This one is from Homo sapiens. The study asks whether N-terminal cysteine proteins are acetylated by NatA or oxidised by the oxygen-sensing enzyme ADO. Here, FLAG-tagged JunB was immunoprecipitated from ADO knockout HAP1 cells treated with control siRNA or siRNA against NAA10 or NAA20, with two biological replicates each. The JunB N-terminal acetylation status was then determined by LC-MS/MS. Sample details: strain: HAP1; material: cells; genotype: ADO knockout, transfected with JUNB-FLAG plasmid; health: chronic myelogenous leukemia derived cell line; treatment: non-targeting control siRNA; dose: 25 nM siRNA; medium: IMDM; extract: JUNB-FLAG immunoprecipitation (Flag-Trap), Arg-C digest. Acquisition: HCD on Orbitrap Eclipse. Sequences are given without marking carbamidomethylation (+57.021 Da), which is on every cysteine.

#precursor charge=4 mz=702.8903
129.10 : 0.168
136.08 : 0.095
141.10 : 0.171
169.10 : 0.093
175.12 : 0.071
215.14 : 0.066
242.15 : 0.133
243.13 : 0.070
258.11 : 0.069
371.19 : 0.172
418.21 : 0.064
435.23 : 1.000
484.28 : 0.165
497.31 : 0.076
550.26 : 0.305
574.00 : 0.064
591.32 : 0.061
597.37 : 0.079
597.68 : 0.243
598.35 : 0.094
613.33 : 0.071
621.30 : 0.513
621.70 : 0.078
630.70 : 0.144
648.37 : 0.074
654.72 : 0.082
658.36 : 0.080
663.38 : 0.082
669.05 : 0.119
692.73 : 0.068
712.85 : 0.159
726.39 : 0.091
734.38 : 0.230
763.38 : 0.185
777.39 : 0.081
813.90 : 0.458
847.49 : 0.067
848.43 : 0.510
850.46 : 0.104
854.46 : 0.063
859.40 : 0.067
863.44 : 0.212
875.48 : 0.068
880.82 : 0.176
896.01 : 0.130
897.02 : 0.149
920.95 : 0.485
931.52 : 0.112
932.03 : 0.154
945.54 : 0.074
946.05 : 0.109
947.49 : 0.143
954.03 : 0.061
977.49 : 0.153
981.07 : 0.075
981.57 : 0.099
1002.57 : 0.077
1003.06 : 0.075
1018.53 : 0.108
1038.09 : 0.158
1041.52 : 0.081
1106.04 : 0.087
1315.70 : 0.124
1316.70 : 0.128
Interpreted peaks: 175.12 [y1] | 435.23 [y3] | 550.26 [y4] | 621.30 [y5] | 734.38 [y6] | 947.49 [y8] | 1018.53 [y9] | 1315.70 [y12] | 658.36 [y12²⁺] | 692.73 [y18³⁺] | 880.82 [y24³⁺] | 169.10 [b2] | 848.43 [b9] | 896.01 [b17²⁺] | 597.68 [b17³⁺] | 931.52 [b18²⁺] | 981.07 [b19²⁺] | 1038.09 [b20²⁺] | 418.21 [y3-NH3] | 141.10 [a2] | 136.08 [immonium Y] | 932.03 [b18²⁺+i] | 981.57 [b19²⁺+i] | 1316.70 [y12+i]
First choice: APGGLSLHDYKLLKPSLAVNLADPYR - probable
Modifications: none
Chemical formula: C129H206N34O36
Calculated monoisotopic mass: 2807.5334 Da
Mass error: -0.5 ppm
Share of listed intensity explained: 50%
Bonds covered: 12 of 25
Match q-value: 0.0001
Protein's organism: Homo sapiens
Neutral mass: 2807.532 Da
Order not shown by the fragments: A1-P2, G3-H8, Y10-K14, P15-L17, P24-Y25
Likely also present: IQEIIEQLDVTTSEYEKEKLNER [z=4] - 242.15 [b2] | 371.19 [b3] | 484.28 [b4] | 597.37 [b5] | 854.46 [b7]